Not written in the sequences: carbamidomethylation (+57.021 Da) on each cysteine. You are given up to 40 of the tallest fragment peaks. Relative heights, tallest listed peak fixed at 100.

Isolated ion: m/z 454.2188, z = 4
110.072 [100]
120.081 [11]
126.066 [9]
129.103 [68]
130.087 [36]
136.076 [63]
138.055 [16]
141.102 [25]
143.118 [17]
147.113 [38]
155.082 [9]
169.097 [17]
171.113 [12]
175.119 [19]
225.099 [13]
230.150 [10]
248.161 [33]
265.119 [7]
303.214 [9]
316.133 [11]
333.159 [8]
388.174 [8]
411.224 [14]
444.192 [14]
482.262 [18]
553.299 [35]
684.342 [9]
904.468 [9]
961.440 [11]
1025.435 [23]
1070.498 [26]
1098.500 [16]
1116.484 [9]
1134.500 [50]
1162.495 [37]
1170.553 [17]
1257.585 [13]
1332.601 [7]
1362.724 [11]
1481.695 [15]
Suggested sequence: PAM[Oxidation]QLSHEDHVAAYTK
Probability: 99%
PTMs: oxidation on M3
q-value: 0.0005
Protein match: Phosphatidylinositol-3-phosphatase SAC1 (LOC118277110, A0A9R0DFT6)
Residues: 277-292
Order not fixed by the main ion series: P1-A2, H7-D9
What each peak is:
y1 147.113
y2 248.161
y3 411.224
y4 482.262
y5 553.299
y10 1170.553
y11 1257.585
b2 169.097
b3 316.133
b4 444.192
b9 1025.435
b10 1162.495
b10+++ 388.174
b12 1332.601
y1-H2O 129.103
y1-NH3 130.087
y2-H2O 230.150
y13-NH3 1481.695
b9-CH4SO 961.440
b10-CH4SO 1098.500
a2 141.102
a10 1134.500
VA-CO internal 143.118
VA internal 171.113
SH internal 225.099
YT internal 265.119
imm(H) 110.072
imm(Y) 136.076

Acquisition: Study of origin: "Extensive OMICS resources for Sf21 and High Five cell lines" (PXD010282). Species listed for the study: Spodoptera frugiperda and Trichoplusia ni. Sample details: strain: Sf21; material: cells; extract: tryptic peptides, high pH reversed-phase prefractionated; method: MaxQuant Andromeda peak list, HCD FTMS. Proteins were digested with trypsin. The software merged each recognised isotope cluster into one peak at charge 1.